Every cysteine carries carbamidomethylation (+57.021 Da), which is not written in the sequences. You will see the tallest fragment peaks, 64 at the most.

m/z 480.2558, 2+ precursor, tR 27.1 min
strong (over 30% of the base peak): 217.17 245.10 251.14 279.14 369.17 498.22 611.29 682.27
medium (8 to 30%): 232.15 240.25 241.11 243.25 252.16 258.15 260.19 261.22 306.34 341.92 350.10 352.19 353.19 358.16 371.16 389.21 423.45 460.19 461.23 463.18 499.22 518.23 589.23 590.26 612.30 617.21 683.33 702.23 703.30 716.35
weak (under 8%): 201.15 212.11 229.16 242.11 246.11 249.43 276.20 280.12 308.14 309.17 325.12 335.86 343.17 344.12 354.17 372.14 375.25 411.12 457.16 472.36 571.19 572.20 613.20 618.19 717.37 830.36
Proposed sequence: EQIEEALK
Reliability: tentative
Also possible: EQLEAELK, tentative
Fragment annotation (best match): 260.19 y2, 460.19 y4, 589.23 y5, 702.23 y6, 830.36 y7, 258.15 b2, 371.16 b3, 571.19 y5-H2O, 572.20 y5-NH3, 611.29 b5-H2O, 682.27 b6-H2O, 343.17 a3, 612.30 b5-H2O M+1, 683.33 b6-H2O M+1

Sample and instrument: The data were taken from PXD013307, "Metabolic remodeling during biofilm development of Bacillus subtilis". Organism of origin: Bacillus subtilis subsp. subtilis NCIB 3610 = ATCC 6051 = DSM 10. Sample conditions: strain: NCIB 3610; material: pellicle biofilm cells; time: 32 h. The protease used was trypsin. Frag. method: HCD. The fragment scans are low resolution (about ±0.5 m/z).